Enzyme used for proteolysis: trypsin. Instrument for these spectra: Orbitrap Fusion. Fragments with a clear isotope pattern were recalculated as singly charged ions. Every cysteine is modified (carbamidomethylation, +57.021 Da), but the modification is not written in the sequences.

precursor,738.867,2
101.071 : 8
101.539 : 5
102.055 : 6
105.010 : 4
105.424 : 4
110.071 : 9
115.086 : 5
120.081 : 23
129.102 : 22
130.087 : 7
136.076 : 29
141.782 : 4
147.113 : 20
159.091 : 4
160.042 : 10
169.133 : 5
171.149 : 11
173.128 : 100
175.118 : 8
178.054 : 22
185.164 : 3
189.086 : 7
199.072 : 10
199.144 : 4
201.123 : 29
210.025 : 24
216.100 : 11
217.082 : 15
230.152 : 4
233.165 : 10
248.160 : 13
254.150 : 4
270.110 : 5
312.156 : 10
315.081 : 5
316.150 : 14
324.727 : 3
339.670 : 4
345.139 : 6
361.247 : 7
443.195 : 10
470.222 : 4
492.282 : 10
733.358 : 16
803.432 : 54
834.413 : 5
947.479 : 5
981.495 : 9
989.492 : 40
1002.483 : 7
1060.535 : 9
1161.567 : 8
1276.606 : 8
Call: SIDTAGEPVDMITK - very strong, 99%
Modified residues: none
Elemental formula: C62H105N15O24S
Theoretical neutral mass: 1475.7178 Da
Matched intensity: 61%
Backbone bonds with an ion: 9 of 13
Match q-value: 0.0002
Observed mass: 1475.719 Da
Residues the ladder does not order: S1-I2, G6-E7, P8-D10
Matched peaks: 147.11 y1 | 248.16 y2 | 361.25 y3 | 492.28 y4 | 803.43 y7 | 989.49 y9 | 1060.54 y10 | 1161.57 y11 | 1276.61 y12 | 201.12 b2 | 316.15 b3 | 129.10 y1-18 | 130.09 y1-17 | 230.15 y2-18 | 470.22 b5-18 | 173.13 a2 | 189.09 DT-28 internal | 199.07 DT-18 internal | 217.08 DT internal | 312.16 PVD internal | 345.14 DTAG internal | 443.20 PVDM internal | 102.06 imm E